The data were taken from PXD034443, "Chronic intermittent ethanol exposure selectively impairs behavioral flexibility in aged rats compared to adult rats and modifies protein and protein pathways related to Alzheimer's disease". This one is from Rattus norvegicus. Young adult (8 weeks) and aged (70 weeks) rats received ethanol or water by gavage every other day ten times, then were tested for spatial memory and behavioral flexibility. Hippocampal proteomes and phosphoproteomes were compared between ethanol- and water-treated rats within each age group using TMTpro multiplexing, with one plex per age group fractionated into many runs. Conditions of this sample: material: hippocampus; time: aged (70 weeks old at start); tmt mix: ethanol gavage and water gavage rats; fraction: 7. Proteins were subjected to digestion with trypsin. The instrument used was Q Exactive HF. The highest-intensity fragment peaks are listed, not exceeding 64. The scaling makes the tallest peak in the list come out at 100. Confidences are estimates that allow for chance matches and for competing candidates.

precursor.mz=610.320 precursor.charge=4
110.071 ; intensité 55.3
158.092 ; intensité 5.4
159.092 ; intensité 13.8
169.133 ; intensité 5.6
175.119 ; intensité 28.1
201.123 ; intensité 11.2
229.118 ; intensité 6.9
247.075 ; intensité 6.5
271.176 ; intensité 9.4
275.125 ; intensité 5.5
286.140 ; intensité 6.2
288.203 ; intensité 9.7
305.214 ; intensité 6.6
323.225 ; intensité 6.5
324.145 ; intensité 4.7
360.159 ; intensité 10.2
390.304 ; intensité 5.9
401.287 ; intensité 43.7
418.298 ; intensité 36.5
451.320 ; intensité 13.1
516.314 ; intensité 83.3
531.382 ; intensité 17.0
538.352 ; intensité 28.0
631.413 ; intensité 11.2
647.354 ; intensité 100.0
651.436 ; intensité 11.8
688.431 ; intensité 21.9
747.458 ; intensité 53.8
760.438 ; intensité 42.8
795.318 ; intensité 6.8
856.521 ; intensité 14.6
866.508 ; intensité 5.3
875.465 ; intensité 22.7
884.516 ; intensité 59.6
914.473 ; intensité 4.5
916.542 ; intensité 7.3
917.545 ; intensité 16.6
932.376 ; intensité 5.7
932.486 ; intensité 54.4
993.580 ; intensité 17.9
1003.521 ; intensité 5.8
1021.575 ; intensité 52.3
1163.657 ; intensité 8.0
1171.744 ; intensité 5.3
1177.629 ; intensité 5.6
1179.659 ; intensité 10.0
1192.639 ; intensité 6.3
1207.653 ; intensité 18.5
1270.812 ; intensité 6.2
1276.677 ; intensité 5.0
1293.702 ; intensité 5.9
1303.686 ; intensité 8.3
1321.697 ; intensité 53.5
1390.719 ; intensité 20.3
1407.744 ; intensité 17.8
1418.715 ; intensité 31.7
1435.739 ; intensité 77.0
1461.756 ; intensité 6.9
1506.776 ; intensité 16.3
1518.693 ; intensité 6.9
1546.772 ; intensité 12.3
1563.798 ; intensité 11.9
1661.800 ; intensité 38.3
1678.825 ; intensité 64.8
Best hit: [TMTpro]-LITDHHWNNAGDLMDLIR [almost certain]
Modifications: a TMTpro tag on the N-terminus | Calculated mass: 2437.2497 Da | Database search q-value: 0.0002 | From protein: Translation initiation factor eIF2B subunit beta (Eif2b2, Q62818) | Organism: Rattus norvegicus
Fragment annotation: 175.119 y1+ +R, 288.203 y2+ +I, 401.287 y3+ +L, 516.314 y4+ +D, 647.354 y5+ +M, 760.438 y6+ +L, 875.465 y7+ +D, 932.486 y8+ +G, 1003.521 y9+ +A, 418.298 b1+ +[TMTpro]-L, 531.382 b2+ +I, 747.458 b4+ +TD, 884.516 b5+ +H, 1021.575 b6+ +H, 1207.653 b7+ +W, 1321.697 b8+ +N, 1435.739 b9+ +N, 1506.776 b10+ +A, 1563.798 b11+ +G, 1678.825 b12+ +D, 158.092 y1-NH3+, 271.176 y2-NH3+, 914.473 y8-H2O+, 866.508 b5-H2O+, 1303.686 b8-H2O+, 1418.715 b9-NH3+, 1546.772 b11-NH3+, 1661.800 b12-NH3+, 390.304 a1+, 856.521 a5+, 993.580 a6+, 1179.659 a7+, 1293.702 a8+, 1407.744 a9+, 201.123 DL-CO internal, 229.118 DL internal, 247.075 MD internal, 275.125 HH internal, 286.140 GDL internal, 324.145 HW internal, 360.159 DLM internal, 110.071 immonium H, 159.092 immonium W, 305.214 whole tag